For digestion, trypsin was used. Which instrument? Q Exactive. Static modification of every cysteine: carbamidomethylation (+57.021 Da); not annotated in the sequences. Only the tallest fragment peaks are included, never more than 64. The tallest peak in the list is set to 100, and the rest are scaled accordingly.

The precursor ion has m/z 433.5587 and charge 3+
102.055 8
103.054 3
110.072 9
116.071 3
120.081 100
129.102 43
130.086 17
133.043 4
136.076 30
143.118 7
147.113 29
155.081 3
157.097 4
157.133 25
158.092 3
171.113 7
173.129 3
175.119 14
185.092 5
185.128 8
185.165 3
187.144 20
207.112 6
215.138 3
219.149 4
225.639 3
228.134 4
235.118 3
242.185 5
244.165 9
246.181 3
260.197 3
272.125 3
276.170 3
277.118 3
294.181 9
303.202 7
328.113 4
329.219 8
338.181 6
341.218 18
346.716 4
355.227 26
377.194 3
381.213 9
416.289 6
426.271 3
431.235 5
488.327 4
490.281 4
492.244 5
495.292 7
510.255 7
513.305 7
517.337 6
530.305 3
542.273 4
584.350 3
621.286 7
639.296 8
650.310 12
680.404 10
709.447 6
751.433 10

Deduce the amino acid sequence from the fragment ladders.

Converting the precursor at m/z 433.5587 (3+) to neutral mass gives 1297.654 Da.

y series, read from the C-terminus, starting from water plus a proton (19.018):
y1 147.113: +128.095 = K
y2 294.181: +147.068 = F
y3 381.213: +87.032 = S
y4 510.255: +129.042 = E
y5 639.296: +129.041 = E
From the end of the y ladder to the whole peptide (MH+): 659.37 = a stretch that the mass alone does not identify

The b series is read from the N-terminus and starts from a proton (1.007):
b2 242.185: +241.178 = maybe K + L/I; order not shown
b3 329.219: +87.034 = S
b4 426.271: +97.052 = P
b5 513.305: +87.034 = S

Between the cleavages of b 513.305 and y 639.296, by the precursor mass: 147.07 = F

The steps fix [gap 241.178]SPSFEESFK, where a mass stands for residues that they leave open.

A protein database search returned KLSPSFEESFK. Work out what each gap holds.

Gap 241.178 -> KL (241.179)
Calculated mass 1297.655 Da; observed 1297.654 Da.

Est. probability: 99%
Identified fragments:
y1 147.11
y2 294.18
y3 381.21
y4 510.26
y5 639.30
b2 242.19
b3 329.22
b4 426.27
b5 513.31
y1-H2O 129.10
y1-NH3 130.09
y2-H2O 276.17
y4-H2O 492.24
y5-H2O 621.29
b5-H2O 495.29
int. SPS 272.13
Imm-E 102.06
Imm-F 120.08